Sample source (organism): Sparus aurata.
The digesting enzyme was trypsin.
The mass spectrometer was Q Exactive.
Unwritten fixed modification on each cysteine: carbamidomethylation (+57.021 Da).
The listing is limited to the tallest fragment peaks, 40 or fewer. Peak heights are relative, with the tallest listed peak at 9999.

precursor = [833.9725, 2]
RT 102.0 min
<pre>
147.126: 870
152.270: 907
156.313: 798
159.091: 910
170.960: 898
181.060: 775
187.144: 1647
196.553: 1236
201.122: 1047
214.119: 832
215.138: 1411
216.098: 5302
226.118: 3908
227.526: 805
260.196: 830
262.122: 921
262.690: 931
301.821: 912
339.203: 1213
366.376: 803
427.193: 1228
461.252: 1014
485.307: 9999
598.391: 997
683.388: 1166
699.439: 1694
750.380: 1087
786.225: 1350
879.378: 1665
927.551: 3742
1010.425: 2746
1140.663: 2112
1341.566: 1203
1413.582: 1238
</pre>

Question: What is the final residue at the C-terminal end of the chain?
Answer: Lysine [K].

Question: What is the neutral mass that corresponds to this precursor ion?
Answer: Mass (neutral) 1665.930 Da, computed as (m/z − 1.00728) × 2.

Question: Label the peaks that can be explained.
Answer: a2+ 187.14 | internal LS 201.12 | internal NV 214.12 | b2+ 215.14 | internal PQ 226.12 | y2+ 260.20 | internal LPQ 339.20 | internal SPQN 427.19 | y4+ 485.31 | y5+ 598.39 | y12++ 683.39 | y6+ 699.44 | y8+ 927.55 | y10+ 1140.66

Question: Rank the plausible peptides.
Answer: TLSPQNVEVTLPQIK
Probability: 99%

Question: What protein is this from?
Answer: Serpin peptidase inhibitor, clade G (C1 inhibitor), member 1 (serping1, A0A671X2S7), residues 488 to 502.